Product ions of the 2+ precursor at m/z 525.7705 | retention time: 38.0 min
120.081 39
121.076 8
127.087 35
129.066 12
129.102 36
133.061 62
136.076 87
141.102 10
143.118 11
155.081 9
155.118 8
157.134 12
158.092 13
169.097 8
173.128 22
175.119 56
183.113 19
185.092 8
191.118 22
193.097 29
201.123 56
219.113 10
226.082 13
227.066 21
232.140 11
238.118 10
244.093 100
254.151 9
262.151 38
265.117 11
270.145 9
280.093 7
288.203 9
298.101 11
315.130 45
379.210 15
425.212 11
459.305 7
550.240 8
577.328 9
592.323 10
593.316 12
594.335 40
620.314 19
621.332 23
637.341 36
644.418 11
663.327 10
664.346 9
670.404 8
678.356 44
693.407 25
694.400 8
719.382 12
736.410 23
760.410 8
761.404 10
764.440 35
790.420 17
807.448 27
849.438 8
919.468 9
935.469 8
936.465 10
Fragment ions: 120.081 -> imm(F); 158.092 -> y1-NH3; 175.119 -> y1; 226.082 -> b2-H2O; 227.066 -> b2-NH3; 232.140 -> y2; 244.093 -> b2; 298.101 -> b3-NH3; 315.130 -> b3; 379.210 -> y3; 620.314 -> y5-NH3; 637.341 -> y5; 719.382 -> y6-NH3; 736.410 -> y6; 790.420 -> y7-NH3; 807.448 -> y7
Suggested sequence: DQAVSK[Carbamyl]FGR
Estimated confidence: probable, 90%
PTMs: carbamylation on K6; Theoretical neutral mass: 1049.5254 Da; Explained intensity: 34%; Taxon: Salpingoeca rosetta; Precursor neutral mass: 1049.526 Da; Order not fixed by the main ion series: D1-Q2, S5-K6

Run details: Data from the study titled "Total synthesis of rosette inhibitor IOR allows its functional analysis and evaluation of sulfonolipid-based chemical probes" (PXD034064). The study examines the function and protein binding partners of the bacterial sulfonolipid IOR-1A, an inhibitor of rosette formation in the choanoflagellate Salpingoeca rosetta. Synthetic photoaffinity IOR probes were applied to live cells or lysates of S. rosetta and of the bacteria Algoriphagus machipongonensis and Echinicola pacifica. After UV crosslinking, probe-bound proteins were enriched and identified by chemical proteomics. Proteins were cut into peptides with trypsin.